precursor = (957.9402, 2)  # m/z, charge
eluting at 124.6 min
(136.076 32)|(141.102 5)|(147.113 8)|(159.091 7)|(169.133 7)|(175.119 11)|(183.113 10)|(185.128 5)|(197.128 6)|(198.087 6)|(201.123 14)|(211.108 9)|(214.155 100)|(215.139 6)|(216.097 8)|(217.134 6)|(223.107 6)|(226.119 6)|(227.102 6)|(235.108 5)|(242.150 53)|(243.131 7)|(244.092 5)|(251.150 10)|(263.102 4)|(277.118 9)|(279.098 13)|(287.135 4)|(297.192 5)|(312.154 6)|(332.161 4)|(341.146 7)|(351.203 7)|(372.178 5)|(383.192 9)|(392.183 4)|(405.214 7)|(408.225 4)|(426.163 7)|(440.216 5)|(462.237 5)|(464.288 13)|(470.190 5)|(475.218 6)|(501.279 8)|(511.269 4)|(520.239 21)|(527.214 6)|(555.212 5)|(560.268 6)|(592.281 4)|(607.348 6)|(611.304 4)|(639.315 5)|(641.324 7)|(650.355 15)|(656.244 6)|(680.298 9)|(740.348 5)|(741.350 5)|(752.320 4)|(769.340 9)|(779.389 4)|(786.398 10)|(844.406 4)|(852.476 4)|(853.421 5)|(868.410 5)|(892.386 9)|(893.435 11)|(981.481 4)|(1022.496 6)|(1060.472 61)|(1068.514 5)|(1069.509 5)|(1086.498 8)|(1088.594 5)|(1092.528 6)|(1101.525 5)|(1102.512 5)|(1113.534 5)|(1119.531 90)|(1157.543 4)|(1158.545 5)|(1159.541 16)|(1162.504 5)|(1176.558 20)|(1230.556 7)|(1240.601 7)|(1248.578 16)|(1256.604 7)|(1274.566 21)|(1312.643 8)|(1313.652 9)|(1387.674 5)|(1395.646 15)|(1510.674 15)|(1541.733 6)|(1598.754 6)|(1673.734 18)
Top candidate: [+57.0215]-ALYDFEPENEGELGFK (70%)
Fragment ions: 147.113 [y1], 351.203 [y3], 464.288 [y4], 650.355 [y6], 779.389 [y7], 893.435 [y8], 1119.531 [y10], 560.268 [y10 2+], 1248.578 [y11], 1395.646 [y12], 1510.674 [y13], 1673.734 [y14], 242.150 [b2], 405.214 [b3], 520.239 [b4], 1101.525 [y10-H2O], 1102.512 [y10-NH3], 1230.556 [y11-H2O], 214.155 [a2], 216.097 [internal EN-CO], 227.102 [internal EP], 235.108 [internal DF-CO], 244.092 [internal EN], 263.102 [internal DF], 277.118 [internal FE], 279.098 [internal YD], 341.146 [internal PEN], 392.183 [internal LYD], 426.163 [internal YDF], 470.190 [internal EPEN], 527.214 [internal PENEG], 555.212 [internal YDFE], 136.076 [Imm-Y]

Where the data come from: The biological source of the sample is Mus musculus. Experimental condition: genotype: wild type. Proteins were proteolysed with trypsin. Setup: Q Exactive Plus, HCD.